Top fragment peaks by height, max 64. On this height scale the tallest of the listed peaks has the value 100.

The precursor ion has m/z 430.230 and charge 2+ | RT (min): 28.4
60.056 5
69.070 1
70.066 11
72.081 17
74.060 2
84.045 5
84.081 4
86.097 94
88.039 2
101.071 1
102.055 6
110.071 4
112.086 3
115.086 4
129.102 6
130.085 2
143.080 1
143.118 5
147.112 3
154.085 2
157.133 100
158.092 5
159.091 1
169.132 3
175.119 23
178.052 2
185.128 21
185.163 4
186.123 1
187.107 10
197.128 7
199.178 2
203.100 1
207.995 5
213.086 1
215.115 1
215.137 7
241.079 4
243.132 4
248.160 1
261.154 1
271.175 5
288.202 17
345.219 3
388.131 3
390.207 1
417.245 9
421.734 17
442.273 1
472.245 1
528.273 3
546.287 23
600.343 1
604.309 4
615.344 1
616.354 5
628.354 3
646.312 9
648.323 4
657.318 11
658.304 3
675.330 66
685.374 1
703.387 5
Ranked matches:
- AIEEEIR: high, 98%
Modified residues: none | Matched intensity: 71% | Bond coverage: 5 of 6 | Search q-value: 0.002 | Species: Amycolatopsis mediterranei | Precursor neutral mass: 858.445 Da | Order taken from the database: A1-I2
Ion assignments:
175.119,y1 +R
288.202,y2 +I
417.245,y3 +E
546.287,y4 +E
675.330,y5 +E
185.128,b2 +AI
158.092,y1-NH3
271.175,y2-NH3
528.273,y4-H2O
657.318,y5-H2O
658.304,y5-NH3
157.133,a2
215.137,internal-IE-CO
243.132,internal-IE
388.131,internal-EEE
84.045,Imm-E-H2O
86.097,Imm-L/I
102.055,Imm-E
112.086,Imm-R-NH3

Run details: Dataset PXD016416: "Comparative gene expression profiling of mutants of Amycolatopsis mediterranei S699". Material from Amycolatopsis mediterranei S699 was analysed. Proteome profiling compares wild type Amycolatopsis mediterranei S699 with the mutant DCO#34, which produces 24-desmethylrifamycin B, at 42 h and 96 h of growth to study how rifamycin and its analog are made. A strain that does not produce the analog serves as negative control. The peptides result from digestion with trypsin. What were the spectra measured on? Q Exactive.